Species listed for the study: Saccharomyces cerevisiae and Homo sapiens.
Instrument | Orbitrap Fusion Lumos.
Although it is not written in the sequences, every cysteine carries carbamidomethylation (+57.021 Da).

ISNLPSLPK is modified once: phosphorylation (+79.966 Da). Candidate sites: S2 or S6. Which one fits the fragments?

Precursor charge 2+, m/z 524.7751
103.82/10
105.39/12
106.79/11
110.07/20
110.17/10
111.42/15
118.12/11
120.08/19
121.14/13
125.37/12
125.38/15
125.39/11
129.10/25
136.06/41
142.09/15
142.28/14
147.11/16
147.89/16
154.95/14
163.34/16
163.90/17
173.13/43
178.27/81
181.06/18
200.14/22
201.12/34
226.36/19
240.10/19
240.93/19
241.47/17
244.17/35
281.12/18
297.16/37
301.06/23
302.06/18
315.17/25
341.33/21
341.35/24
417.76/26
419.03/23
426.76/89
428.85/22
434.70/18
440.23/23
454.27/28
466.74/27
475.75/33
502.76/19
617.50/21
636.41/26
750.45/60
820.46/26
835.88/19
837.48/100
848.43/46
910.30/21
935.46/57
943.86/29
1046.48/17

When tested against b2+ at 201.12, b3+ at 315.17 and y7+ at 848.43, the placement at S6 holds and the placement at S2 does not. The modification resides on S6; written in full, ISNLPS[Phospho]LPK.

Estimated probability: 99%
Peak labels: 147.11 = y1+, 244.17 = y2+, 848.43 = y7+, 935.46 = y8+, 201.12 = b2+, 315.17 = b3+, 129.10 = y1-H2O+, 636.41 = y6-H3PO4+, 750.45 = y7-H3PO4+, 837.48 = y8-H3PO4+, 297.16 = b3-H2O+, 173.13 = a2+